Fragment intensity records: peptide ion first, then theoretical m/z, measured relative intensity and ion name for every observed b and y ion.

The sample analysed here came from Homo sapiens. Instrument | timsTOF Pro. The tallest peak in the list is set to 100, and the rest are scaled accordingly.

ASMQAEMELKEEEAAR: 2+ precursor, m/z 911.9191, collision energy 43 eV
* 317.193 / 36% [y3]
* 446.236 / 81% [y4]
* 575.278 / 100% [y5]
* 704.321 / 20% [y6]
* 832.416 / 39% [y7]
* 945.500 / 90% [y8]
* 1074.543 / 35% [y9]
* 1205.583 / 42% [y10]
* 1334.626 / 67% [y11]
* 1377.603 / 51% [b12]

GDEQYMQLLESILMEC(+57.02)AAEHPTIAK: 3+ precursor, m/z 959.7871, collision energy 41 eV
* 302.098 / 18% [b3]
* 430.157 / 11% [b4]
* 433.740 / 100% [y8²⁺]
* 593.220 / 18% [b5]
* 613.795 / 34% [y11²⁺]
* 795.436 / 27% [y7]
* 835.916 / 32% [y15²⁺]
* 852.319 / 30% [b7]
* 866.473 / 19% [y8]
* 900.437 / 30% [y16²⁺]
* 1077.550 / 30% [y19²⁺]
* 1097.541 / 13% [y10]
* 1224.602 / 28% [y21²⁺]
* 1357.624 / 21% [y12]
* 1520.730 / 19% [b13]

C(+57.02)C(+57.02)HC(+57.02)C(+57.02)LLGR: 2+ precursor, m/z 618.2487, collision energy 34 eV
* 232.140 / 89% [y2]
* 345.224 / 63% [y3]
* 458.309 / 69% [y4]
* 618.158 / 78% [b4]
* 618.339 / 79% [y5]
* 778.189 / 100% [b5]
* 778.370 / 90% [y6]
* 915.429 / 76% [y7]

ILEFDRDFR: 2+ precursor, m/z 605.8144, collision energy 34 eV
* 322.187 / 80% [y2]
* 356.218 / 28% [b3]
* 437.214 / 42% [y3]
* 593.315 / 16% [y4]
* 618.313 / 24% [b5]
* 708.342 / 19% [y5]
* 774.414 / 22% [b6]
* 855.411 / 22% [y6]
* 889.441 / 100% [b7]
* 984.453 / 16% [y7]
* 1097.537 / 14% [y8]

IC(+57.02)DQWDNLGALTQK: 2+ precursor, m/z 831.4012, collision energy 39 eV
* 274.122 / 56% [b2]
* 275.171 / 26% [y2]
* 376.219 / 40% [y3]
* 389.149 / 58% [b3]
* 489.303 / 38% [y4]
* 517.208 / 60% [b4]
* 560.340 / 40% [y5]
* 617.362 / 80% [y6]
* 703.287 / 93% [b5]
* 730.446 / 100% [y7]
* 818.314 / 35% [b6]
* 844.489 / 97% [y8]
* 932.357 / 40% [b7]
* 959.516 / 93% [y9]
* 1045.441 / 57% [b8]
* 1102.462 / 20% [b9]
* 1145.595 / 36% [y10]
* 1173.499 / 31% [b10]
* 1273.654 / 20% [y11]
* 1286.583 / 4% [b11]
* 1387.631 / 27% [b12]
* 1388.680 / 28% [y12]
* 1515.690 / 22% [b13]
* 1548.711 / 24% [y13]

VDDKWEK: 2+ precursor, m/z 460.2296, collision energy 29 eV
* 330.130 / 43% [b3]
* 458.225 / 54% [b4]
* 462.235 / 27% [y3]
* 590.330 / 100% [y4]
* 644.304 / 12% [b5]
* 705.357 / 79% [y5]
* 773.346 / 23% [b6]
* 820.384 / 46% [y6]

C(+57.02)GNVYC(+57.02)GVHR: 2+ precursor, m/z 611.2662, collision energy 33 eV
* 332.102 / 53% [b3]
* 431.171 / 31% [b4]
* 468.268 / 52% [y4]
* 594.234 / 43% [b5]
* 628.298 / 43% [y5]
* 754.265 / 5% [b6]
* 791.362 / 100% [y6]
* 890.430 / 53% [y7]
* 910.355 / 41% [b8]
* 1004.473 / 46% [y8]

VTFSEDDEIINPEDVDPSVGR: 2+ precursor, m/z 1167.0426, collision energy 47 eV
* 418.241 / 30% [y4]
* 435.224 / 30% [b4]
* 515.294 / 100% [y5]
* 564.266 / 57% [b5]
* 630.321 / 5% [y6]
* 679.293 / 35% [b6]
* 794.320 / 4% [b7]
* 923.363 / 48% [b8]
* 1036.447 / 28% [b9]
* 1070.511 / 78% [y10]
* 1149.531 / 36% [b10]
* 1184.554 / 31% [y11]
* 1263.574 / 22% [b11]
* 1410.722 / 34% [y13]